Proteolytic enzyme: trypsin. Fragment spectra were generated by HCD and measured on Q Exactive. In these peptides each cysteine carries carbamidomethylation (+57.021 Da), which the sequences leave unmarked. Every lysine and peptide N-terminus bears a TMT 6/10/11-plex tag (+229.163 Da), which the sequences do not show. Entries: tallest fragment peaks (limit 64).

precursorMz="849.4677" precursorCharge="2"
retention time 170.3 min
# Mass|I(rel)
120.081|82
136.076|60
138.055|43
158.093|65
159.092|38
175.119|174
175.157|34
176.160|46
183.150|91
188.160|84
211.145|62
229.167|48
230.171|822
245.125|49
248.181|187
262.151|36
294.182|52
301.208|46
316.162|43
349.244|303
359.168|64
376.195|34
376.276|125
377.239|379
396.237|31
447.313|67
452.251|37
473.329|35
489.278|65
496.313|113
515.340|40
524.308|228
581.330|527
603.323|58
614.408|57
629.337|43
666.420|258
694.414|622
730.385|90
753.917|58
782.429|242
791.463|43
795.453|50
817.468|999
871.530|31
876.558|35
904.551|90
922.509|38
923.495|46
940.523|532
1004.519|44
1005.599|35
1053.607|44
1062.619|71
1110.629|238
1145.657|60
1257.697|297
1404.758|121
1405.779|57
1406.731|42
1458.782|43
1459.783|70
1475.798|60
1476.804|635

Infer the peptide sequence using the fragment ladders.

The precursor's neutral mass is 1696.921 Da, given m/z 849.4677 and charge 2+.

Beginning at water plus a proton (19.018), read the y ions from the C-terminus:
y1 175.119: +156.101 = R
y2 262.151: +87.032 = S
y3 376.195: +114.044 = N
y4 489.278: +113.083 = L/I
y(n) 1004.519: +515.241 = an unread stretch
How far from the last y ion to MH+? 693.41 = an unread stretch

b series (read from the N-terminus; start 1.007, a proton):
b1 377.239: +376.232 = F with the terminal +229.16
b2 524.308: +147.069 = F
b3 581.330: +57.022 = G
b4 694.414: +113.084 = L/I
b5 791.463: +97.049 = P
b6 904.551: +113.088 = L/I
b7 1005.599: +101.048 = T
b8 1062.619: +57.020 = G

The complement of y 489.278 lies 147.04 from b 1062.619: M(+15.99)

The assignment is FFGLPITGM(ox)LNSR, and calculation gives its mass as 1696.917 Da. The mass differences alone cannot distinguish L from I.

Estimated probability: 99%
Peak assignments: 175.119 is y1 +R; 262.151 is y2 +S; 376.195 is y3 +N; 489.278 is y4 +L; 1004.519 is y9; 377.239 is b1 +F; 524.308 is b2 +F; 581.330 is b3 +G; 694.414 is b4 +L; 791.463 is b5 +P; 904.551 is b6 +I; 1005.599 is b7 +T; 1062.619 is b8 +G; 158.093 is y1-NH3; 245.125 is y2-NH3; 359.168 is y3-NH3; 629.337 is y6-CH4SO; 730.385 is y7-CH4SO; 940.523 is y9-CH4SO; 1053.607 is y10-CH4SO; 1110.629 is y11-CH4SO; 1257.697 is y12-CH4SO; 1145.657 is b9-CH4SO; 349.244 is a1; 496.313 is a2; 666.420 is a4; 876.558 is a6; 817.468 is parent-CH4SO++; 120.081 is imm F; 230.171 is cleaved tag